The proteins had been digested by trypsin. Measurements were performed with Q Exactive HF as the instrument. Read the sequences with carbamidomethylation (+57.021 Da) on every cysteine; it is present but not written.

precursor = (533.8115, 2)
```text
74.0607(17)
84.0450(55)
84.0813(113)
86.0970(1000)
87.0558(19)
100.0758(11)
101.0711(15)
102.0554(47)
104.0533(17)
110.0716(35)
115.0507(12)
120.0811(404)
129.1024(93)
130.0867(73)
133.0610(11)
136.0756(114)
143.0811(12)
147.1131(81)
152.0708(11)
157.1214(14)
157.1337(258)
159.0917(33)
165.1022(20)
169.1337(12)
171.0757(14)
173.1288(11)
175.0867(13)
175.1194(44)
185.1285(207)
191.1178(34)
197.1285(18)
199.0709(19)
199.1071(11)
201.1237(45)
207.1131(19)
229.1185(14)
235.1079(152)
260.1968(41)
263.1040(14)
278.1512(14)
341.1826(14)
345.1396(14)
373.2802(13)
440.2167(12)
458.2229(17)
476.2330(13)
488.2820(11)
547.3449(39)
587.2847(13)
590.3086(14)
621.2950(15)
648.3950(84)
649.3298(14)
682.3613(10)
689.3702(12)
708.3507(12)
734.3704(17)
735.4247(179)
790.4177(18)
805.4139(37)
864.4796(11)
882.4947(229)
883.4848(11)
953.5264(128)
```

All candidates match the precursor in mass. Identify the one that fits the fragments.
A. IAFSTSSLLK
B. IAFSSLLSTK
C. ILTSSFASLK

Pick A, IAFSTSSLLK. Count of matched b and y ions: 9 for A, 6 for B and 3 for C.

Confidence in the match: high
Fragment matches:
- immonium L/I, 86.0970
- immonium F, 120.0811
- a2, 157.1337
- y8, 882.4947
- b2, 185.1285
- y7, 735.4247
- internal-FS, 235.1079
- y9, 953.5264
- immonium K-NH3, 84.0813
- y1-H2O, 129.1024
- y6, 648.3950
- y1, 147.1131
- y1-NH3, 130.0867
- internal-SL, 201.1237
- y2, 260.1968
- y5, 547.3449
- internal-FS-CO, 207.1131
- immonium T, 74.0607
- y3, 373.2802
- y8-H2O, 864.4796
- internal-SL-CO, 173.1288